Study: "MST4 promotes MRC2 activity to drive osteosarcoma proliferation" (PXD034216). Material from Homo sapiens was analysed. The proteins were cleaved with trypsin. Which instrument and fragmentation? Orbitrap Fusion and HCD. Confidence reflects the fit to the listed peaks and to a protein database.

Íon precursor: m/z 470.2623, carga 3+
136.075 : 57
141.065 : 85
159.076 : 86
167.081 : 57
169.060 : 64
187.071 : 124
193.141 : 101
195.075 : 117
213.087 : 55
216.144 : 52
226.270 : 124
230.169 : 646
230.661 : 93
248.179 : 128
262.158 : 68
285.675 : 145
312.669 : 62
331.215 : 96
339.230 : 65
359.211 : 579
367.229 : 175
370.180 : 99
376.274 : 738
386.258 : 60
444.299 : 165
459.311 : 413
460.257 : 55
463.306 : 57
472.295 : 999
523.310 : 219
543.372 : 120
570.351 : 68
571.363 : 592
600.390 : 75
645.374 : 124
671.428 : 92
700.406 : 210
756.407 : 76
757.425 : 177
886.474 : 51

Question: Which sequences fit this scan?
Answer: [TMT6plex]-ELVEGEM[Oxidation]K[TMT6plex] (0.99)

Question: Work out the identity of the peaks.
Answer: 376.274 is y1 | 523.310 is y2 | 262.158 is y2^2 | 359.211 is b1 | 472.295 is b2 | 571.363 is b3 | 700.406 is b4 | 757.425 is b5 | 886.474 is b6 | 459.311 is y2-CH4SO | 645.374 is y4-CH4SO | 331.215 is a1 | 444.299 is a2 | 543.372 is a3 | 159.076 is internal EG-CO | 169.060 is internal EG-H2O | 187.071 is internal EG | 230.169 is whole tag

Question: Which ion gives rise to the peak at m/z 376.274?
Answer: The ion at m/z 376.274 is y1, corresponding to the last residue (K), charge 1+.

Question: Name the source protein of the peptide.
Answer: Scaffold attachment factor B1 (SAFB, Q15424), residues 165 to 172.

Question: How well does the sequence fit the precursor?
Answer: Error in ppm: -2.4 (calculated m/z 470.2634).

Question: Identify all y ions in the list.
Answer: y1 and y2.